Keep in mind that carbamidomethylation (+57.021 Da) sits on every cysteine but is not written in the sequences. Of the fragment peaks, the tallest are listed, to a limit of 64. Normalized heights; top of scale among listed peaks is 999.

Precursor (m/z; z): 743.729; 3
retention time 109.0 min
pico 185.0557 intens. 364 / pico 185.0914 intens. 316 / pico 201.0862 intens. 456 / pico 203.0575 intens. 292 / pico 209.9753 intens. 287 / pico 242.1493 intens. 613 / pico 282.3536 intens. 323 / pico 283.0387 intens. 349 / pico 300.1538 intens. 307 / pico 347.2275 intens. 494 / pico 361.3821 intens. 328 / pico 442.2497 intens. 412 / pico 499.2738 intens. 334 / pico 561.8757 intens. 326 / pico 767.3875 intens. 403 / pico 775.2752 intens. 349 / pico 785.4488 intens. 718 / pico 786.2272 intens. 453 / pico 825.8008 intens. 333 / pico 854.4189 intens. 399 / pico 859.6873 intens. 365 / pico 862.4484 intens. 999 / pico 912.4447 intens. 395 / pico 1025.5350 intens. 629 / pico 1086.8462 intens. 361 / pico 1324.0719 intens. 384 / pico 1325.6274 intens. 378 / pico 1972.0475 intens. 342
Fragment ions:
b2 242.15
AEV internal 300.15
y3 347.23
y8 862.45
b7 912.44
b8 1025.54
Top hit: LQQQEREIQTLSAEVESLK (probable)
Mods: none
Molecular formula: C94H161N27O35
Calculated mass: 2228.1648 Da
Bond coverage: 5 of 18
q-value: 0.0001
Protein match: Arginine--tRNA ligase, cytoplasmic (RARS1, A0A671UBU0)
Position in protein: 12-30
Protein's organism: Sparus aurata

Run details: The sample is from Sparus aurata. The sample: material: liver; trial: overcrowding; time: 54 days. Digestion protease: trypsin. The instrument used was Q Exactive.